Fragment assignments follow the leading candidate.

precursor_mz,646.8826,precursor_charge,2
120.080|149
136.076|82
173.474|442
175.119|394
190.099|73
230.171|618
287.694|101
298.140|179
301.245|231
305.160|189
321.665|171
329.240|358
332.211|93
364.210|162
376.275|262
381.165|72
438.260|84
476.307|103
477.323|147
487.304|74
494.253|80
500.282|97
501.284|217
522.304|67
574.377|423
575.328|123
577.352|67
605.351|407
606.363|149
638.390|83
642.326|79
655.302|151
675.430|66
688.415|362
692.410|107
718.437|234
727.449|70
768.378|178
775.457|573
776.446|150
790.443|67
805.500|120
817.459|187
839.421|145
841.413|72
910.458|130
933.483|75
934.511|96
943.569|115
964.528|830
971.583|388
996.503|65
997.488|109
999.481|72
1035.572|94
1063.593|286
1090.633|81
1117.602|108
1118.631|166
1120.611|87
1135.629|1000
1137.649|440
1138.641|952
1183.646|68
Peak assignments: 175.119 [y1] | 575.328 [y5] | 688.415 [y6] | 817.459 [y7] | 964.528 [y8] | 329.240 [b1] | 476.307 [b2] | 605.351 [b3] | 718.437 [b4] | 775.457 [b5] | 971.583 [b7] | 305.160 [y2-NH3] | 501.284 [y4-NH3] | 301.245 [a1] | 577.352 [a3] | 120.080 [imm F] | 230.171 [cleaved tag]
Sequence: (+229.16)-VFEIGPVFR, near certain, 99%
Modifications: a TMT 6/10/11-plex tag on the N-terminus; Elemental formula: C60[13C]4H98N13[15N]O14; Monoisotopic mass: 1291.7491 Da; Bonds covered: 7 of 8; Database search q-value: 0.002; Taxon: Chlamydomonas reinhardtii; Measured neutral mass: 1291.751 Da; Order not shown by the fragments: P6-V7
Looks chimeric with: (+229.16)-M(+15.99)YDLAASPAEILAADGATPTK(+229.16) (4+), giving 376.275 [y1] | 477.323 [y2] | 574.377 [y3] | 655.302 [b3] | 675.430 [y4] | 768.378 [b4] | 839.421 [b5] | 910.458 [b6] | 997.488 [b7]

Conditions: Sampled organism(s): Chlamydomonas reinhardtii. Recorded for this sample: material: extracellular vesicles from culture medium. The digest was prepared with trypsin. Precursors were fragmented using HCD; instrument: Orbitrap Fusion.